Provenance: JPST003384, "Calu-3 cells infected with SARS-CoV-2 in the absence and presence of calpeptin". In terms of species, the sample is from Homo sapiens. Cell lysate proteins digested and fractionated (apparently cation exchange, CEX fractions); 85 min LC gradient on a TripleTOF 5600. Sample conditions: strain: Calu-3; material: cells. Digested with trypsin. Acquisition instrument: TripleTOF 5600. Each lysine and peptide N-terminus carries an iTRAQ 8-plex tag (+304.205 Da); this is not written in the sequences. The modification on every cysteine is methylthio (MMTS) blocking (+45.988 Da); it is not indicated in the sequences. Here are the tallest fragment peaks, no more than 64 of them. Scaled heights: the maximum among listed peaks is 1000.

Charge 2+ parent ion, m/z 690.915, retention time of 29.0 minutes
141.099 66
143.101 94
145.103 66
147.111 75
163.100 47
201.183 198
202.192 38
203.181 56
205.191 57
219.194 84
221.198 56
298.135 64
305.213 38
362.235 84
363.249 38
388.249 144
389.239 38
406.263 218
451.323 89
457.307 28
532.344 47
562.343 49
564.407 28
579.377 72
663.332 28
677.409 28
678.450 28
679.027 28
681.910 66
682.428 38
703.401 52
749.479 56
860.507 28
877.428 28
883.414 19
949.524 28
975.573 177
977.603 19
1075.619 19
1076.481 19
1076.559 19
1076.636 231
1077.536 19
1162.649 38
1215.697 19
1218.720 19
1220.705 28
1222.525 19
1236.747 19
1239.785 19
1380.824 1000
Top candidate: TPEAVQK
Reliability: 0.99
Formula: C47[13C]14H105N15[15N]2O18
Monoisotopic mass: 1379.8234 Da
Matched intensity: 23%
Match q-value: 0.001
Precursor neutral mass: 1379.815 Da
Order not shown by the fragments: P2-E3
Ions assigned:
* 305.213 = intact tag
* 406.263 = b1
* 451.323 = y1
* 562.343 = y2-NH3
* 579.377 = y2
* 678.450 = y3
* 681.910 = prec-H2O++
* 703.401 = b4
* 749.479 = y4
* 860.507 = y5-H2O
* 975.573 = y6